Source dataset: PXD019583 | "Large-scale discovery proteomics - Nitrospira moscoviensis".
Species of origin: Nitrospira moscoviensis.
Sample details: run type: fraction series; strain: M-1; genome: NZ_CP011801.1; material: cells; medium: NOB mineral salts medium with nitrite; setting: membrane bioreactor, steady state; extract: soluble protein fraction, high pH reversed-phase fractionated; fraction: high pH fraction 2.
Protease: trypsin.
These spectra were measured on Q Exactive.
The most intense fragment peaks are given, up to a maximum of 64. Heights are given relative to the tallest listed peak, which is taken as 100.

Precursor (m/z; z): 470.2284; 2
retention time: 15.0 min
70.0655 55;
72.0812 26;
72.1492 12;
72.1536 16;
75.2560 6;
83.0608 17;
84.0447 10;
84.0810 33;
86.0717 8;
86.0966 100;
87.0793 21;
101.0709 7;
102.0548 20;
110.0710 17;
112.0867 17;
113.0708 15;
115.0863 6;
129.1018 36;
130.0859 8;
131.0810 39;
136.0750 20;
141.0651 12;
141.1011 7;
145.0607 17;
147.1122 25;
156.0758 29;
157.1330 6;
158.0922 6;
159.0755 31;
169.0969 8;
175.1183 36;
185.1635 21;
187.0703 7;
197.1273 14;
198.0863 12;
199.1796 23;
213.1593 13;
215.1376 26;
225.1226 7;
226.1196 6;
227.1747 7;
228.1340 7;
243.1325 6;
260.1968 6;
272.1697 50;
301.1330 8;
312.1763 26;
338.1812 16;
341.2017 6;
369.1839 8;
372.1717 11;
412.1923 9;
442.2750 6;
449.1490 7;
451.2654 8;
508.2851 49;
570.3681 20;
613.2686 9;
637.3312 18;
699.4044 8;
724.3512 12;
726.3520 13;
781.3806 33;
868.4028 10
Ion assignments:
175.12 y1+
338.18 y2+
451.27 y3+
508.29 y4+
637.33 y5+
781.38 y7+
159.08 b2+
158.09 y1-NH3+
141.07 b2-H2O+
198.09 b3-H2O+
131.08 a2+
84.04 imm. E-H2O
86.10 imm. L/I
102.05 imm. E
112.09 imm. R-NH3
136.08 imm. Y
Sequence: ASGSEGLYR
Certainty: 99%
Modifications: none; Elemental formula: C39H62N12O15; Monoisotopic mass: 938.4458 Da; Error: -3.7 ppm; Intensity explained: 37%; Backbone bonds with an ion: 6 of 8; Source protein: Uncharacterized protein (NITMOv2_3383, A0A0K2GFN5); Residues: 279-287; Organism: Nitrospira moscoviensis; Order not shown by the fragments: A1-S2, G3-S4